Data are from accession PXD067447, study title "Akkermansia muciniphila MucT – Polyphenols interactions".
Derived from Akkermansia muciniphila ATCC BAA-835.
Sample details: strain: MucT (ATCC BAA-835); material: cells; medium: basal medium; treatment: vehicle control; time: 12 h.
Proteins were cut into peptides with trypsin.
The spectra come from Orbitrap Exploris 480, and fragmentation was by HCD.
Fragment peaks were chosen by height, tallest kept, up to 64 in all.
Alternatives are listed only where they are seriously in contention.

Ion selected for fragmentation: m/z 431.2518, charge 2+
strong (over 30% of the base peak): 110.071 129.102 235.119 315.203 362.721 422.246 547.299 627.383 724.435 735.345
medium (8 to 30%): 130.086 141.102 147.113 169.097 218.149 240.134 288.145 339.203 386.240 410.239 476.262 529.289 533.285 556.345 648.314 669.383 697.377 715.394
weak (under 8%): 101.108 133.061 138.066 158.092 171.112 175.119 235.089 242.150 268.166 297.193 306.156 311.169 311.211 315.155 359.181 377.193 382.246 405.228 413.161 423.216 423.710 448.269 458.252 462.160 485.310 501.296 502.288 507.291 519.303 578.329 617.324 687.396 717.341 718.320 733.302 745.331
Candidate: HPAAVAPAK (confidence 0.99)
Calculated monoisotopic mass: 860.4868 Da; Intensity explained: 82%; Bonds covered: 8 of 8; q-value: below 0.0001; Source protein: Tetratricopeptide repeat protein (Amuc_0543, B2UP11); Position in protein: 319-327; Stretches of unproven order: none
Peak identities: 147.113 y1 | 218.149 y2 | 315.203 y3 | 386.240 y4 | 485.310 y5 | 556.345 y6 | 627.383 y7 | 724.435 y8 | 362.721 y8++ | 235.119 b2 | 306.156 b3 | 377.193 b4 | 476.262 b5 | 547.299 b6 | 715.394 b8 | 129.102 y1-H2O | 130.086 y1-NH3 | 297.193 y3-H2O | 288.145 b3-H2O | 359.181 b4-H2O | 458.252 b5-H2O | 529.289 b6-H2O | 697.377 b8-H2O | 448.269 a5 | 519.303 a6 | 687.396 a8 | 422.246 prec-H2O++ | 141.102 int PA-CO | 169.097 int PA | 171.112 int AV | 240.134 int PAA | 242.150 int AAV | 268.166 int VAP | 339.203 int PAAV | 410.239 int PAAVA | 507.291 int PAAVAP | 101.108 immonium K | 110.071 immonium H
Probable second peptide in the scan: KSDQMVR/2 at m/z 432.22, with 175.119 y1 | 405.228 y3 | 533.285 y4 | 648.314 y5 | 735.345 y6